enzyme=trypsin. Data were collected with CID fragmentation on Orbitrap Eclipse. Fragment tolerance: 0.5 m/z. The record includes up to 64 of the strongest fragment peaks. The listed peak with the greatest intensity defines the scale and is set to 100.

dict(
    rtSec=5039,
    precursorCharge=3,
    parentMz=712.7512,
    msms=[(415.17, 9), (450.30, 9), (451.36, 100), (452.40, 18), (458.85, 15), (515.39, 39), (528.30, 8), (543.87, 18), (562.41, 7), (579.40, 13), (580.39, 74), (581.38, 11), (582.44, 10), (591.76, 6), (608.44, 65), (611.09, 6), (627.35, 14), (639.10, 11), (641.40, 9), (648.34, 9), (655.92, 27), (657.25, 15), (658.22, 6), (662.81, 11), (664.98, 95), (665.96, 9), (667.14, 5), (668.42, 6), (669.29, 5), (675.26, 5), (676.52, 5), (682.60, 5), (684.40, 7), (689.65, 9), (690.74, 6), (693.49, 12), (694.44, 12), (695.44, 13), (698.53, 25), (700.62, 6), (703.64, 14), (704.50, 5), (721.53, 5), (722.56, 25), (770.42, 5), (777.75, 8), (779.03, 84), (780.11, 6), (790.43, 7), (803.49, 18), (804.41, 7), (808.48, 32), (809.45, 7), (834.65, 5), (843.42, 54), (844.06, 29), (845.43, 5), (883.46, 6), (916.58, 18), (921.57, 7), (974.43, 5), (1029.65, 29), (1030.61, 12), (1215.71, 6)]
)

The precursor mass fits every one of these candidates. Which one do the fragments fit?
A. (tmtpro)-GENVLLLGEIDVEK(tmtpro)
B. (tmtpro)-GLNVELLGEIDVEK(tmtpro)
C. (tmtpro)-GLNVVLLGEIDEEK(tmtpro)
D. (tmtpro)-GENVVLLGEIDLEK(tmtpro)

Answer: D
The number of matched b and y ions is 3 for A, 2 for B, 4 for C and 12 for D.

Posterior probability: 99%
Assigned peaks: 451.36 -> y1, 452.40 -> y1 iso1, 458.85 -> b6(2+), 515.39 -> b7(2+), 543.87 -> b8(2+), 562.41 -> y2-H2O, 580.39 -> y2, 581.38 -> y2 iso1, 608.44 -> b9(2+), 611.09 -> y8(2+), 655.92 -> b10-H2O(2+), 664.98 -> b10(2+), 693.49 -> y3, 722.56 -> b11(2+), 779.03 -> b12(2+), 790.43 -> y4-H2O, 803.49 -> b5, 804.41 -> b5 iso1, 808.48 -> y4, 809.45 -> y4 iso1, 834.65 -> b13-H2O(2+), 843.42 -> b13(2+), 916.58 -> b6, 921.57 -> y5, 1029.65 -> b7, 1030.61 -> b7 iso1, 1215.71 -> b9